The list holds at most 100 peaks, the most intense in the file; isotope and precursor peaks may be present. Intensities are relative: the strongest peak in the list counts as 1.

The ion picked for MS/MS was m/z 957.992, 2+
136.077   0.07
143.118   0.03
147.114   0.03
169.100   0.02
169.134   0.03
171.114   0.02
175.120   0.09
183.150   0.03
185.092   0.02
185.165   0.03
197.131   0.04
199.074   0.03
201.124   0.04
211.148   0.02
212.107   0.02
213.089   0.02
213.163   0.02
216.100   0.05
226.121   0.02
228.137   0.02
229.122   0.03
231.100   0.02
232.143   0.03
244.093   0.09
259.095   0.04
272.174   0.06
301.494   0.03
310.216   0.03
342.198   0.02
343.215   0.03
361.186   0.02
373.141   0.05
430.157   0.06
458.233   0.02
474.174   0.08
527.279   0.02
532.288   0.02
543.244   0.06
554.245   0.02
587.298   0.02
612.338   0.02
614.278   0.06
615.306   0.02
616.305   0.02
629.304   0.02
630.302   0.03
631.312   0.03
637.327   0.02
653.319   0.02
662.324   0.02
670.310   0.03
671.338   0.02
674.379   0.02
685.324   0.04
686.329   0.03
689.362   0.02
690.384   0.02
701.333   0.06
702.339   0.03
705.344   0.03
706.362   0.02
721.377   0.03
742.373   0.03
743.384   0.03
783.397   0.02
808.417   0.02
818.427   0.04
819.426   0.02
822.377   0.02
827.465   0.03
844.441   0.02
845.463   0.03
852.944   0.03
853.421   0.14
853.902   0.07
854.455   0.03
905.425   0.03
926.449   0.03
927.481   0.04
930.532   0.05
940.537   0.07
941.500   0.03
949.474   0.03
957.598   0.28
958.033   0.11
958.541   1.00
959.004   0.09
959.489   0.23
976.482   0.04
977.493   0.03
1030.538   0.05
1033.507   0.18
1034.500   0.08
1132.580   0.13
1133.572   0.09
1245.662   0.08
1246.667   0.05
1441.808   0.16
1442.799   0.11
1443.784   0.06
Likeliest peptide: (+57.02)-GEETPVIVGSALC(+57.02)ALEGR
Conf.: 70%
Also possible: something unlisted (30%)
Interpreted peaks:
y1 175.120
a2 216.100
y2 232.143
b2 244.093
PVI internal 310.216
y3 361.186
b3 373.141
b4 474.174
b6 670.310
y6 705.344
b7 783.397
y7 818.427
y7+i 819.426
parent-NH3^2 949.474
y9 976.482
y9+i 977.493
y10 1033.507
y11 1132.580
y12 1245.662
y12+i 1246.667
y14 1441.808

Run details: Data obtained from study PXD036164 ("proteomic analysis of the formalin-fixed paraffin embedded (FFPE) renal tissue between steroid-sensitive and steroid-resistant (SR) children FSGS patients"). organism=Homo sapiens. Conditions of this sample: material: kidney biopsy, formalin-fixed paraffin-embedded; clinical group: focal segmental glomerulosclerosis (children). Enzymatic digestion was performed using trypsin. The instrument in this experiment was Q Exactive HF; ions were fragmented by HCD.